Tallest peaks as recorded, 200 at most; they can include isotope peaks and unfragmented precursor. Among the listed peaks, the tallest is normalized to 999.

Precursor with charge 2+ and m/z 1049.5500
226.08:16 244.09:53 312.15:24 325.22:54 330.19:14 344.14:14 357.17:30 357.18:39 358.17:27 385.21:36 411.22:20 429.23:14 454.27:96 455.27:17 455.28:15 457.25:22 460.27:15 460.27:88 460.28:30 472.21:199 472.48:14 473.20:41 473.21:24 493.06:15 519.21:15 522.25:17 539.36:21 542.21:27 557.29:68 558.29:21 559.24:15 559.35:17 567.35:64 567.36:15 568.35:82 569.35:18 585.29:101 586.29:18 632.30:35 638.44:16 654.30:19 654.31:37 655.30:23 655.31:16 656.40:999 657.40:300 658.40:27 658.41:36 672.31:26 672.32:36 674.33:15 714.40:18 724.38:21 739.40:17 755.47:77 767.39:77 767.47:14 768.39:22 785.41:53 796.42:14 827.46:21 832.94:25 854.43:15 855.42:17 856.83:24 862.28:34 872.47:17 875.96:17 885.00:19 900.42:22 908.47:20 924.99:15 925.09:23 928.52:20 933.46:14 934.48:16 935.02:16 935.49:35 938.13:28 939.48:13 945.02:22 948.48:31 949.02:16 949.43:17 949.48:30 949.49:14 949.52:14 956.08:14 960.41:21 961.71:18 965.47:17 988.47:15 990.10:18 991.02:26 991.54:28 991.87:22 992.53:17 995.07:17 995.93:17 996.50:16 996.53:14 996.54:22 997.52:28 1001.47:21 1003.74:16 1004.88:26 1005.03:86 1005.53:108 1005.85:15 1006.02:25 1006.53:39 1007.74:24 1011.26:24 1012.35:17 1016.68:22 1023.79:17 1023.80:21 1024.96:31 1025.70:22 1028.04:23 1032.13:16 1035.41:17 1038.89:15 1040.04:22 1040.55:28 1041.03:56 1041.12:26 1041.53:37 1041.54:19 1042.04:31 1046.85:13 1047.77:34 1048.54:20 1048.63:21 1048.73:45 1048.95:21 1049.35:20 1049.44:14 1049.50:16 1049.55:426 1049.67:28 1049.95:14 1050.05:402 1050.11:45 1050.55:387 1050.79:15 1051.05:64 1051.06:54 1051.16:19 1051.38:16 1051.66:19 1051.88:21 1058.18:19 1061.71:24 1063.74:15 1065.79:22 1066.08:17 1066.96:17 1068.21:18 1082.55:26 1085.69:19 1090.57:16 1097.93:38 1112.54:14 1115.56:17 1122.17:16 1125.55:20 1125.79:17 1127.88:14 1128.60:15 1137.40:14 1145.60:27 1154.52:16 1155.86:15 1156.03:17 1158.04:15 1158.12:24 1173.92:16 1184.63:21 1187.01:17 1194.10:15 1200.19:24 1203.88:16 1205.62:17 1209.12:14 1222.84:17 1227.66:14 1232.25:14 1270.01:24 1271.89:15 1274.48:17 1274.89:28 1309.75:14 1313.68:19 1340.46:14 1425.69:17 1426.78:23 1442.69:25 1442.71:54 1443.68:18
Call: NELDLSLSDLNEVPVKELA
How sure: confident
Modifications: none
Precursor mass error: +0.6 ppm
Intensity explained: 59%
Bonds covered: 12 of 18
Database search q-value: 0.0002
From protein: Leucine-rich repeat-containing protein 59 (Lrrc59, Q922Q8)
Residues: 18-36
Observed mass: 2097.085 Da
Residues whose order the peaks leave open: N1-E2, S8-E12, K16-E17
Matched peaks: 244.09 (b2); 325.22 (internal PVK); 357.18 (b3); 429.23 (internal LDLS); 454.27 (internal PVKE); 460.27 (y4); 472.21 (b4); 473.21 (b4 M+1); 557.29 (a5); 558.29 (a5 M+1); 559.35 (y5); 567.35 (internal PVKEL); 585.29 (b5); 586.29 (b5 M+1); 654.31 (b6-H2O); 655.30 (b6-NH3); 656.40 (y6); 657.40 (y6 M+1); 658.41 (y6 M+2); 672.32 (b6); 755.47 (y7); 767.39 (b7-H2O); 768.39 (b7-H2O M+1); 785.41 (b7); 854.43 (b8-H2O); 855.42 (b8-NH3); 939.48 (b17-H2O²⁺); 948.48 (b17²⁺); 996.50 (b18-NH3²⁺); 1005.03 (b18²⁺); 1005.53 (b18²⁺ M+1); 1006.02 (b18²⁺ M+2); 1006.53 (b18²⁺ M+3); 1041.03 (p-NH3²⁺); 1041.53 (p-NH3²⁺ M+1); 1041.54 (p-NH3²⁺ M+1); 1042.04 (p-NH3²⁺ M+2); 1049.55 (p²⁺); 1050.05 (p²⁺ M+1); 1050.55 (p²⁺ M+2); 1051.05 (p²⁺ M+3); 1051.06 (p²⁺ M+3); 1082.55 (b10-H2O); 1313.68 (y12); 1425.69 (b13-NH3); 1426.78 (y13); 1442.71 (b13)

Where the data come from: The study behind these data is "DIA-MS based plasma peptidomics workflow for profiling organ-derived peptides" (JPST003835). The sample comes from Mus musculus. Sample conditions: material: pancreas; extract: endogenous peptide extract. The workflow contained no protease digestion step. MS/MS acquired on timsTOF HT.